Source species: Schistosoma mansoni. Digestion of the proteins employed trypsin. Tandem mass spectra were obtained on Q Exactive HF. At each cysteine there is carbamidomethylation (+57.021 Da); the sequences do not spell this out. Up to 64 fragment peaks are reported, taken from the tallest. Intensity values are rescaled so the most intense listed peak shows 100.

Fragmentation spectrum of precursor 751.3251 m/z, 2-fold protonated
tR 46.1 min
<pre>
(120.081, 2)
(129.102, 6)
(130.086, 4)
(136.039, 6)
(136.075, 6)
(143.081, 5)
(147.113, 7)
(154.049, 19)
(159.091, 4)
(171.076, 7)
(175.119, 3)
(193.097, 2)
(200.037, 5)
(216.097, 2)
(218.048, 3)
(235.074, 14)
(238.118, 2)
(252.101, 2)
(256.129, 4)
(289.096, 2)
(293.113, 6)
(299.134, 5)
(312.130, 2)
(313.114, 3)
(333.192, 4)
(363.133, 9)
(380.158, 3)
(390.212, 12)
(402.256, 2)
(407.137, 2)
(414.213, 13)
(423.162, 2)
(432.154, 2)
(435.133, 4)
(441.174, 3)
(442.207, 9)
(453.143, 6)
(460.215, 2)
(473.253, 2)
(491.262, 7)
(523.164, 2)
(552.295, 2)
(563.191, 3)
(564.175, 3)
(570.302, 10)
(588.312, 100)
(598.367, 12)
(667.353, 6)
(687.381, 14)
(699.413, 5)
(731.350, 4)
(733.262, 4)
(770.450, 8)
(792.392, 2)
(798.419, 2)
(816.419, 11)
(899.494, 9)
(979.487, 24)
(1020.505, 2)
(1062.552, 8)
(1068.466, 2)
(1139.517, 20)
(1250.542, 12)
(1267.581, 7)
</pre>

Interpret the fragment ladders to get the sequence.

In neutral form, the 2+ precursor at m/z 751.3251 has a mass of 1500.636 Da.

y ladder (C-terminus first), start = water + proton (19.018):
y1 147.113: +128.095 = K
y2 333.192: +186.079 = W
y3 390.212: +57.020 = G
y4 491.262: +101.050 = T
y5 588.312: +97.050 = P
y6 687.381: +99.069 = V
y7 816.419: +129.038 = E
y8 979.487: +163.068 = Y
y9 1139.517: +160.030 = C(+57.02)
y10 1267.581: +128.064 = Q
The gap from the last y ion to the whole peptide (MH+) is 234.06, which corresponds to possibly M(+15.99) + S (order not shown)

Stepping through the b ions from the N-terminus, beginning from a proton (1.007):
b2 235.074: +234.067 = possibly M(+15.99) + S (order not shown)
b3 363.133: +128.059 = Q
b4 523.164: +160.031 = C(+57.02)

Partial sequence: {234.067}QCYEVPTGWK.

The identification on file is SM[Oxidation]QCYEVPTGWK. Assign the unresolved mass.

234.067 Da is SM[Oxidation], whose residues add up to 234.067.
Total: 1500.638 Da calculated, 1500.636 Da from the precursor.

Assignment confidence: 0.99
Fragment ions: 129.10: y1-H2O; 130.09: y1-NH3; 136.08: imm(Y); 147.11: y1; 159.09: imm(W); 171.08: b2-CH4SO; 235.07: b2; 238.12: internal PTG-H2O; 256.13: internal PTG; 289.10: internal QC; 293.11: internal YE; 299.13: b3-CH4SO; 333.19: y2; 363.13: b3; 390.21: y3; 435.13: internal CYE-H2O; 442.21: internal PTGW; 453.14: internal CYE; 473.25: y4-H2O; 491.26: y4; 523.16: b4; 570.30: y5-H2O; 588.31: y5; 687.38: y6; 798.42: y7-H2O; 816.42: y7; 979.49: y8; 1139.52: y9; 1250.54: y10-NH3; 1267.58: y10